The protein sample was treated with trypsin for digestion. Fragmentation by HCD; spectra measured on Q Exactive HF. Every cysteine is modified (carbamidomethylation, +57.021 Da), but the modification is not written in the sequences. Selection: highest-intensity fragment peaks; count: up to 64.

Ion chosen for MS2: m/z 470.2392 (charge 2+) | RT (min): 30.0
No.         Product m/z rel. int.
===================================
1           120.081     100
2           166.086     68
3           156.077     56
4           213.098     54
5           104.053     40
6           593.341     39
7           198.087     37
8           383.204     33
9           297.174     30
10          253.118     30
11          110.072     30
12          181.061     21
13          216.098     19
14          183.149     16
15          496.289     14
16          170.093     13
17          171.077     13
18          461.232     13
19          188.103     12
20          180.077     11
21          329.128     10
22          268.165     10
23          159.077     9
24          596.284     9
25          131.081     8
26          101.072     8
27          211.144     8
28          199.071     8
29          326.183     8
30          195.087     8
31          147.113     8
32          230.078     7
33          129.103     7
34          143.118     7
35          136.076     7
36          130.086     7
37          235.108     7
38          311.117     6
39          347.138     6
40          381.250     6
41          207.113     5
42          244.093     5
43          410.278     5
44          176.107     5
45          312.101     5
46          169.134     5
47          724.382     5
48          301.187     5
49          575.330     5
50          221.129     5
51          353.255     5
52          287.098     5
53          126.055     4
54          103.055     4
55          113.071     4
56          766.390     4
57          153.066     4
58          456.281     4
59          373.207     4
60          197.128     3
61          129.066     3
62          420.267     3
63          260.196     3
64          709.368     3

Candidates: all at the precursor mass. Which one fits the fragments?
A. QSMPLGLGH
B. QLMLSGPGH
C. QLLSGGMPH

A (QSMPLGLGH). b and y ions matched in the spectrum: 10 for A, 2 for B and 1 for C.

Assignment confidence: very strong, 99%
Marked peaks:
156.077	y1
213.098	y2
104.053	immonium M
593.341	y6
198.087	b2-H2O
383.204	y4
297.174	y6^2+
110.072	immonium H
216.098	b2
183.149	internal-PL-CO
496.289	y5
461.232	p-H2O^2+
188.103	a2
329.128	b3-H2O
268.165	internal-PLG
596.284	b6-H2O
101.072	a1
211.144	internal-PL
199.071	b2-NH3
326.183	y3
195.087	y2-H2O
347.138	b3
381.250	internal-PLGL
724.382	y7
766.390	b8-H2O
709.368	b7-H2O